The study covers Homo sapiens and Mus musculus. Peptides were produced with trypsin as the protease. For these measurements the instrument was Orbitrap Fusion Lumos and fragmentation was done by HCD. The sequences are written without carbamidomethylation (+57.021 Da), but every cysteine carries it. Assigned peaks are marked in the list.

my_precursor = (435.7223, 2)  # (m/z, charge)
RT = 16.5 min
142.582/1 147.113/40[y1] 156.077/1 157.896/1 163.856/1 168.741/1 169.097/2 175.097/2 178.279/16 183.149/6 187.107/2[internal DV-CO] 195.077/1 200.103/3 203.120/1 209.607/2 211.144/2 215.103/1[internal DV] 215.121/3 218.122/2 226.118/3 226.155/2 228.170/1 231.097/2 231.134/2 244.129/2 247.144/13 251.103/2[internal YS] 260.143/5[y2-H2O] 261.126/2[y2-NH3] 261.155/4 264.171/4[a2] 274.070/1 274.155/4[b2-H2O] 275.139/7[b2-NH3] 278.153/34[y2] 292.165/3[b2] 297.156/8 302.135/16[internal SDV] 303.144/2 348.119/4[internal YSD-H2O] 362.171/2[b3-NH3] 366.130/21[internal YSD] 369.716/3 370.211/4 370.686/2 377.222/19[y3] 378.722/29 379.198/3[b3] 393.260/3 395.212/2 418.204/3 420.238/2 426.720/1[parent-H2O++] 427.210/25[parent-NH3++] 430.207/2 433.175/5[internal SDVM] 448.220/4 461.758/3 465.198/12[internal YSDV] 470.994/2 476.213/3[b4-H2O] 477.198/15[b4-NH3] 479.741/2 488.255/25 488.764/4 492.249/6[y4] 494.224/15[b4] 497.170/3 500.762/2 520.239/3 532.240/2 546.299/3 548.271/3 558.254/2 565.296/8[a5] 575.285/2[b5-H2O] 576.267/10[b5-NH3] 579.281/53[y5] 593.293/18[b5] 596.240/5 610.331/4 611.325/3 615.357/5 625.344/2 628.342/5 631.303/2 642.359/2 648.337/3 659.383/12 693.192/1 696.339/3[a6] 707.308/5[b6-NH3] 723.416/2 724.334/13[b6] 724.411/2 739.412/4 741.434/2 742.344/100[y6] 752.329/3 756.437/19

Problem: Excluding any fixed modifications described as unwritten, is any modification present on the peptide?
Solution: None.

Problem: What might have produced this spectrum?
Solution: KYSDVMK
Match probability: 99%

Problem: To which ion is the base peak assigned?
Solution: m/z 742.344, ion y6, the last 6 residues (YSDVMK), charge 1+.

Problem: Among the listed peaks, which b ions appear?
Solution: b2, b3, b4, b5 and b6.

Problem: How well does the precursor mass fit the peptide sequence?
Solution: The m/z should be 435.7231 in theory, so the error is -1.9 ppm.

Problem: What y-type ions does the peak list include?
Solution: y1, y2, y3, y4, y5 and y6.